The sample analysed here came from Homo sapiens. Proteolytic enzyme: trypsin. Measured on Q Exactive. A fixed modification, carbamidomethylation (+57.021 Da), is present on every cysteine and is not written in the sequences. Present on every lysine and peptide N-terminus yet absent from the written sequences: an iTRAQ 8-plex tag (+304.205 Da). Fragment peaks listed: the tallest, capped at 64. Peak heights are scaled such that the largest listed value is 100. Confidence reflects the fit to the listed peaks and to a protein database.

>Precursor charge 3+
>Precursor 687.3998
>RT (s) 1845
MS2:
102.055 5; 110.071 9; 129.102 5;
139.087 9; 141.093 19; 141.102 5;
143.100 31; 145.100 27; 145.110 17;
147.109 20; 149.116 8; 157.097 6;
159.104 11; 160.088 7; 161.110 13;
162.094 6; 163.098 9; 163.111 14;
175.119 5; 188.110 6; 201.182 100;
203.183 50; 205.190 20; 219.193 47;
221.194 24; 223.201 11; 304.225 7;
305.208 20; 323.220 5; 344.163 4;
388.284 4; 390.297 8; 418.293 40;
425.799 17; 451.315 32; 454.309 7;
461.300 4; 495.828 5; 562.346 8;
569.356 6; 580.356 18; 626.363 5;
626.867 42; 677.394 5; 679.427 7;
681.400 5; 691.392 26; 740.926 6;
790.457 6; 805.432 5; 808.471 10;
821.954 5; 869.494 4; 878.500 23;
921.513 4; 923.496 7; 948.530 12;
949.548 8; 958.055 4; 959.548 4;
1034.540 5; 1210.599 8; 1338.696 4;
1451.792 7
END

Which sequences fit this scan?
LKGTEDEVEK (prob. 0.99)

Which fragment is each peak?
E immonium at 102.06, whole tag at 305.21, a1 at 390.30, b1 at 418.29, b2^2+ at 425.80, y1 at 451.32, b3^2+ at 454.31, b4-18^2+ at 495.83, y2-18 at 562.35, b5^2+ at 569.36, y2 at 580.36, b6^2+ at 626.87, y3 at 679.43, prec-18^3+ at 681.40, b7^2+ at 691.39, b8^2+ at 740.93, y4-18 at 790.46, b9^2+ at 805.43, y4 at 808.47, y9^2+ at 821.95, y5 at 923.50, y6-18 at 1034.54, y8 at 1210.60